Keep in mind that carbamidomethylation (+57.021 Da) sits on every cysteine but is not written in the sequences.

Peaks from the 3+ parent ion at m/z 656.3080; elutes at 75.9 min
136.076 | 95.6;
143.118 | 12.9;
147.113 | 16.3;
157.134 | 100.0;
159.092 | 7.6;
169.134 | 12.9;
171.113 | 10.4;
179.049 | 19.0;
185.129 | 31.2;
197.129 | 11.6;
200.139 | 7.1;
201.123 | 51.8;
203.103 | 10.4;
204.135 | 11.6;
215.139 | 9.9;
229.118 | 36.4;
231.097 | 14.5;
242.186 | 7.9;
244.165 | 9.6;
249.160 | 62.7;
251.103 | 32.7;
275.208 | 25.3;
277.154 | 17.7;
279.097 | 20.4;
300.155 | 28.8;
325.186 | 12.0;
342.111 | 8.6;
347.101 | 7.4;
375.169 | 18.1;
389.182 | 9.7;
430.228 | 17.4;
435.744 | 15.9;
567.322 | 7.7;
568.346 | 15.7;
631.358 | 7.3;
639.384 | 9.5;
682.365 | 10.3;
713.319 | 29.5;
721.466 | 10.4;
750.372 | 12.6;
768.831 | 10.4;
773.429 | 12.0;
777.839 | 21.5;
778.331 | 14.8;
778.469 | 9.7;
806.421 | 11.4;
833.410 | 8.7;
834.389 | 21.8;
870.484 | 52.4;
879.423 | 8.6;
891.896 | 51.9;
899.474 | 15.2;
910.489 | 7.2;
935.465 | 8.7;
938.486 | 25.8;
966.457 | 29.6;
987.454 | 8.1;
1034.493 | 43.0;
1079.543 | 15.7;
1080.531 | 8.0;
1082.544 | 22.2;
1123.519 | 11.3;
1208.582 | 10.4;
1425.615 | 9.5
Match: AIDLEGCELSECSLDKK (confidence 0.99)
Mods: only the fixed ones; Molecular formula: C80H135N21O32S2; Monoisotopic mass: 1965.9023 Da; Precursor error: -0.1 ppm; Bonds covered: 11 of 16; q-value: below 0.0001; From protein: PH domain-containing protein (NEMVEDRAFT_v1g238689, A7RJ73); Position in protein: 56-72; Organism: Nematostella vectensis; Residues whose order the peaks leave open: A1-I2, G6-C7, C12-D15
Assigned peaks:
136.076 | 95.6 (?);
143.118 | 12.9 (?);
147.113 | 16.3 (y1);
157.134 | 100.0 (a2);
159.092 | 7.6 (?);
169.134 | 12.9 (?);
171.113 | 10.4 (?);
179.049 | 19.0 (?);
185.129 | 31.2 (b2);
197.129 | 11.6 (?);
200.139 | 7.1 (?);
201.123 | 51.8 (?);
203.103 | 10.4 (?);
204.135 | 11.6 (?);
215.139 | 9.9 (?);
229.118 | 36.4 (?);
231.097 | 14.5 (?);
242.186 | 7.9 (?);
244.165 | 9.6 (?);
249.160 | 62.7 (?);
251.103 | 32.7 (?);
275.208 | 25.3 (y2);
277.154 | 17.7 (?);
279.097 | 20.4 (?);
300.155 | 28.8 (b3);
325.186 | 12.0 (?);
342.111 | 8.6 (?);
347.101 | 7.4 (internal EGC);
375.169 | 18.1 (?);
389.182 | 9.7 (?);
430.228 | 17.4 (?);
435.744 | 15.9 (?);
567.322 | 7.7 (?);
568.346 | 15.7 (?);
631.358 | 7.3 (?);
639.384 | 9.5 (?);
682.365 | 10.3 (?);
713.319 | 29.5 (y12++);
721.466 | 10.4 (?);
750.372 | 12.6 (y6);
768.831 | 10.4 (y13-H2O++);
773.429 | 12.0 (?);
777.839 | 21.5 (y13++);
778.331 | 14.8 (?);
778.469 | 9.7 (?);
806.421 | 11.4 (?);
833.410 | 8.7 (?);
834.389 | 21.8 (y14++);
870.484 | 52.4 (?);
879.423 | 8.6 (y7);
891.896 | 51.9 (y15++);
899.474 | 15.2 (?);
910.489 | 7.2 (?);
935.465 | 8.7 (?);
938.486 | 25.8 (?);
966.457 | 29.6 (y8);
987.454 | 8.1 (?);
1034.493 | 43.0 (?);
1079.543 | 15.7 (y9);
1080.531 | 8.0 (?);
1082.544 | 22.2 (?);
1123.519 | 11.3 (?);
1208.582 | 10.4 (y10);
1425.615 | 9.5 (?)

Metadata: The specimen is from Nematostella vectensis. The sample was digested using trypsin. Spectra were acquired by HCD fragmentation; the instrument was Q Exactive.